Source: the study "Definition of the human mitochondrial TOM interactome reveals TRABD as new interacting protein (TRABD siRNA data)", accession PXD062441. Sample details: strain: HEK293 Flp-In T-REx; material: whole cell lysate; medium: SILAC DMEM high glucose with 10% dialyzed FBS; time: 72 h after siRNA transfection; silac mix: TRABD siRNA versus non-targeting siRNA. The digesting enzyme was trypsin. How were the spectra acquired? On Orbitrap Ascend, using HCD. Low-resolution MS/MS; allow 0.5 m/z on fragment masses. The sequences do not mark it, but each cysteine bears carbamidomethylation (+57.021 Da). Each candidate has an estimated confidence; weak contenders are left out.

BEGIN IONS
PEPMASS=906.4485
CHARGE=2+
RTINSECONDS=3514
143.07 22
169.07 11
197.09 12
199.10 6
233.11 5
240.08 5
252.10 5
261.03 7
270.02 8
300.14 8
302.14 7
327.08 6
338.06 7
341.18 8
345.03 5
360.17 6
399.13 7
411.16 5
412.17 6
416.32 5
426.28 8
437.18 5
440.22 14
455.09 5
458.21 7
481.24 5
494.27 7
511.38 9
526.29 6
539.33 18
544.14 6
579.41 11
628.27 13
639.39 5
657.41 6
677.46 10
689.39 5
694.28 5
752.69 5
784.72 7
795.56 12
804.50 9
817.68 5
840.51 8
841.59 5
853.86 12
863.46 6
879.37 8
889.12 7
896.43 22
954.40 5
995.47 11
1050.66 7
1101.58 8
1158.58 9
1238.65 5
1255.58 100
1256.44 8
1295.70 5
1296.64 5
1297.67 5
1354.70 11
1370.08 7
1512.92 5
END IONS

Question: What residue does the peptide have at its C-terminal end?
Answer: Residue: lysine (K).

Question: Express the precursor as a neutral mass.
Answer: The m/z less the proton mass (1.00728), all multiplied by 2, is 1810.882 Da.

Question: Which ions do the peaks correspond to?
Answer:
- y2+ +FK[Label:13C(6)15N(2)], 302.14
- y3+ +N, 416.32
- y4+ +Y, 579.41
- y5+ +D, 694.28
- y6+ +T, 795.56
- y7+ +T, 896.43
- y8+ +V, 995.47
- y9+ +Y, 1158.58
- y10+ +P, 1255.58
- y10++, 628.27
- y11+ +V, 1354.70
- b3+ +GIE, 300.14
- b5+ +GT, 458.21
- y3-NH3+, 399.13
- y7-NH3+, 879.37
- y10-NH3+, 1238.65
- b5-H2O+, 440.22
- b6-H2O+, 539.33
- b11-NH3+, 1101.58
- a2+, 143.07
- y10+ isotope, 1256.44

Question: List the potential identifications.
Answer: GIEGTVPYVTTDYNFK[Label:13C(6)15N(2)] (high)

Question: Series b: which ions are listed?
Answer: b3 and b5.

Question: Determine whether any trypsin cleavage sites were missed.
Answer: No missed cleavages.

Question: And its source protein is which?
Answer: Polynucleotide 5'-hydroxyl-kinase NOL9 (NOL9, Q5SY16), residues 655 to 670.

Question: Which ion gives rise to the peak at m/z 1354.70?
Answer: Peak m/z 1354.70 -> y11+: the last 11 residues (VPYVTTDYNFK), charge 1+.